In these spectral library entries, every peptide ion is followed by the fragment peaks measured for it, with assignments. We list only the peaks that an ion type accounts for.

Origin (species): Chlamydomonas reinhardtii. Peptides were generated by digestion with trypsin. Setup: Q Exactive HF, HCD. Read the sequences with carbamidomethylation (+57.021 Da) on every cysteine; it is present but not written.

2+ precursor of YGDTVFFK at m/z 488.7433
136.08 100 = immonium Y
294.18 12 = y2
813.41 12 = y7
441.25 12 = y3
120.08 11 = immonium F
147.11 10 = y1
330.18 8 = internal-TVF-H2O
129.10 8 = y1-H2O
193.10 6 = a2
130.09 5 = y1-NH3
221.09 5 = b2
641.36 3 = y5
274.10 3 = internal-GDT
316.15 3 = internal-DTV
373.17 3 = internal-GDTV
298.14 3 = internal-DTV-H2O
756.39 3 = y6
267.15 3 = internal-FF-CO
201.12 2 = internal-TV
540.32 2 = y4
276.17 2 = y2-H2O
173.13 2 = internal-TV-CO
183.11 2 = internal-TV-H2O
348.19 2 = internal-TVF
463.22 1 = internal-DTVF
247.15 1 = internal-VF
295.14 1 = internal-FF
217.08 1 = internal-DT
Confidence: very high